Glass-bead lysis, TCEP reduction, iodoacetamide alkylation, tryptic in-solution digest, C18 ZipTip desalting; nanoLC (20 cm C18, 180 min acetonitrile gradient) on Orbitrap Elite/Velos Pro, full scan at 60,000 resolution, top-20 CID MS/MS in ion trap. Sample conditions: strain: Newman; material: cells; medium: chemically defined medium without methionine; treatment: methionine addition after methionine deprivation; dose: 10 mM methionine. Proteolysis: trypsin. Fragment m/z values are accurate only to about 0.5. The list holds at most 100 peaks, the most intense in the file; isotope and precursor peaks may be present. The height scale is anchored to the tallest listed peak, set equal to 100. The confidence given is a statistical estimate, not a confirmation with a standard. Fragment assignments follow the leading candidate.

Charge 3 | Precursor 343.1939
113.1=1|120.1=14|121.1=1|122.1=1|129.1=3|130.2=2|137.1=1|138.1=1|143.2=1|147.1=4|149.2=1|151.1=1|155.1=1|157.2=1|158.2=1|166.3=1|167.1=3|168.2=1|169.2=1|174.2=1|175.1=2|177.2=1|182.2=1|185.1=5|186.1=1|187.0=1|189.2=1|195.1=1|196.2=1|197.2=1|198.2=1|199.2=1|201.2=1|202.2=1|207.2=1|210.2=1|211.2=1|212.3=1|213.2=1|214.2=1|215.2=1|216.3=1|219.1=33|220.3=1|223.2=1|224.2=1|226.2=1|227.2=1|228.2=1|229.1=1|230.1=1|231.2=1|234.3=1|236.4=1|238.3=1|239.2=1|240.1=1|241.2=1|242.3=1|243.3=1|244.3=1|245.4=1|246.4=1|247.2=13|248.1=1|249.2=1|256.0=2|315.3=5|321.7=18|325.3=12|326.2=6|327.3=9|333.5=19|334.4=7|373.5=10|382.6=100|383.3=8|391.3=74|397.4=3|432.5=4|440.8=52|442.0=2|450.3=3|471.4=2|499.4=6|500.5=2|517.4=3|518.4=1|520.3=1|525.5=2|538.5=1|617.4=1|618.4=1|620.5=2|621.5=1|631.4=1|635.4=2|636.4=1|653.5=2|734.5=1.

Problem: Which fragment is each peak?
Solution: y1 = 147.1, y3 = 397.4, y5 = 653.5, y5++ = 327.3, y6++ = 391.3, y7++ = 440.8, b2 = 247.2, y1-H2O = 129.1, a2 = 219.1, imm(F) = 120.1

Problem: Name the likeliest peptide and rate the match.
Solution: FVQQQLHK
ID confidence: fairly high, 95%